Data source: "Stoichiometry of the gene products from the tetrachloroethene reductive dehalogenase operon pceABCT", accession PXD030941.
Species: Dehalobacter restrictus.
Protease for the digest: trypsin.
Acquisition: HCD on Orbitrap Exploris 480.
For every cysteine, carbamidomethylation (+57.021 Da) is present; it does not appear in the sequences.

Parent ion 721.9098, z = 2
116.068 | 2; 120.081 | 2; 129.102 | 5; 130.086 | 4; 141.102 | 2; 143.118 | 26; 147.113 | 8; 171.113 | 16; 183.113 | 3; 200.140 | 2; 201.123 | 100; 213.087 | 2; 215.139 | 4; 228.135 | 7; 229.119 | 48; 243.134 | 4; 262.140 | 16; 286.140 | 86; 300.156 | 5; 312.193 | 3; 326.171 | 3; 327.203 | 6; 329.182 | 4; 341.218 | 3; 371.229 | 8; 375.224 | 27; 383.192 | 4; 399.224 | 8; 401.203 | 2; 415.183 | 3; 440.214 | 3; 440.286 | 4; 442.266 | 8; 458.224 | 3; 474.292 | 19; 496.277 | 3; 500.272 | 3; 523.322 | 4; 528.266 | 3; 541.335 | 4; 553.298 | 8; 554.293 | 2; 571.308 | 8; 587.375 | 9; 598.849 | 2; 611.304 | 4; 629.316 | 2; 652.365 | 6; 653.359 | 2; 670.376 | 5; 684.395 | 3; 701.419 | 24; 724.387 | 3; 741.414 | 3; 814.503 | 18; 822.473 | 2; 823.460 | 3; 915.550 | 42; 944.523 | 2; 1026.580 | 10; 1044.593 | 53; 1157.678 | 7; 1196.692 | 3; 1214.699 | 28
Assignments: 129.102 -> y1-H2O | 130.086 -> y1-NH3 | 143.118 -> int LG-CO | 147.113 -> y1 | 171.113 -> int LG | 200.140 -> int IN-CO | 201.123 -> a2 | 215.139 -> int TI | 228.135 -> int IN | 229.119 -> b2 | 243.134 -> int LE | 262.140 -> y2 | 286.140 -> b3 | 300.156 -> int GLE | 327.203 -> int NLV | 329.182 -> int TIN | 341.218 -> int INL | 371.229 -> a4 | 375.224 -> y3 | 399.224 -> b4 | 401.203 -> int GLET | 440.286 -> int INLV | 442.266 -> int TINL | 458.224 -> int ETIN | 474.292 -> y4 | 500.272 -> a5 | 528.266 -> b5 | 587.375 -> y5 | 598.849 -> y11-H2O 2+ | 611.304 -> b6-H2O | 629.316 -> b6 | 684.395 -> y6-NH3 | 701.419 -> y6 | 724.387 -> b7-H2O | 814.503 -> y7 | 915.550 -> y8 | 1026.580 -> y9-H2O | 1044.593 -> y9 | 1157.678 -> y10 | 1196.692 -> y11-H2O | 1214.699 -> y11
Peptide candidates:
  DLGLETINLVLDK 0.99
Error: +1.5 ppm | Matched intensity: 89% | Cleavages seen: 11 of 12 | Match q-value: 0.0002 | Protein match: Amidohydrolase family protein (GQ588_12005, A0A857DKH9) | Position in protein: 226-238 | Species: Dehalobacter restrictus | Order not shown by the fragments: D1-L2